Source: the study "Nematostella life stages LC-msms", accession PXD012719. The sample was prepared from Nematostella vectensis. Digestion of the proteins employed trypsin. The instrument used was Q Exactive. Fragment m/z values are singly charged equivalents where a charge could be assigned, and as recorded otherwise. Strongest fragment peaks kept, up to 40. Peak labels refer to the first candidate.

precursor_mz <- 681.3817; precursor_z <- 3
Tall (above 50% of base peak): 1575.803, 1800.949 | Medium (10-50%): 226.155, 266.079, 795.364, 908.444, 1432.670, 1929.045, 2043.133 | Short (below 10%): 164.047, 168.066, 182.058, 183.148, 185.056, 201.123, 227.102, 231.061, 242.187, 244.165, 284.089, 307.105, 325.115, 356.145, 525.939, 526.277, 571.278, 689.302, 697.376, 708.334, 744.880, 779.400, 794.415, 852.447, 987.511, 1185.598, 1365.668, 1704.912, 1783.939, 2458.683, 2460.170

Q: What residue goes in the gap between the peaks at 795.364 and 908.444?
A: The two peaks differ by 113.080; this matches leucine or isoleucine (L/I), residue mass 113.084.

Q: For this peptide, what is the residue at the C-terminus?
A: R, that is, arginine.

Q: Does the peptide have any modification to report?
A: No modification to report.

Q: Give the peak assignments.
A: y4 571.28, y5 +H 708.33, y6 +S 795.36, y7 +I 908.44, y11 1365.67, y13 +PI 1575.80, y14++ +K 852.45, y15 +P 1800.95, y16 +K 1929.05, b2 +IK 242.19, y13-H2O++ 779.40, y15-NH3 1783.94, internal-IS 201.12, internal-KP 226.16

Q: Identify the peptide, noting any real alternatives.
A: IKPKPIETQVISHHMQR (prob. 0.99)